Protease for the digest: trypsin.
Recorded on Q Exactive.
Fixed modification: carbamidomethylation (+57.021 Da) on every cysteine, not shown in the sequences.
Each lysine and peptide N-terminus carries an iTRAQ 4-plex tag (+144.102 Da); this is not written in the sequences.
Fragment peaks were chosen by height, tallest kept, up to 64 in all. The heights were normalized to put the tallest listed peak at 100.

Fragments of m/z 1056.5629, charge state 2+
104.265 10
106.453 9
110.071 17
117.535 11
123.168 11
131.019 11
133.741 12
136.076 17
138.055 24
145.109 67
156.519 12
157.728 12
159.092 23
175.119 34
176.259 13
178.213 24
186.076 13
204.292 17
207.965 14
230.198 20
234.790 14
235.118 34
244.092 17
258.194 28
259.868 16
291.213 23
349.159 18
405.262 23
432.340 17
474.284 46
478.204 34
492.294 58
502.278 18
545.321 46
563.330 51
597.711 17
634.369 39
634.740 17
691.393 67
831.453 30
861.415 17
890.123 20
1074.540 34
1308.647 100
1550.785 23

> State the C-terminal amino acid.
That is arginine (R).

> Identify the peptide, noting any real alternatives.
IFSAAGLPHNEIAAQICR 99%

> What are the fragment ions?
{"110.071": "immonium H", "145.109": "tag ion", "175.119": "y1", "230.198": "a1", "235.118": "int. PH", "244.092": "int. NE", "258.194": "b1", "405.262": "b2", "474.284": "b3-H2O", "478.204": "int. PHNE", "492.294": "b3", "545.321": "b4-H2O", "563.330": "b4", "634.369": "b5", "691.393": "b6", "831.453": "y7", "1074.540": "y9", "1308.647": "y11"}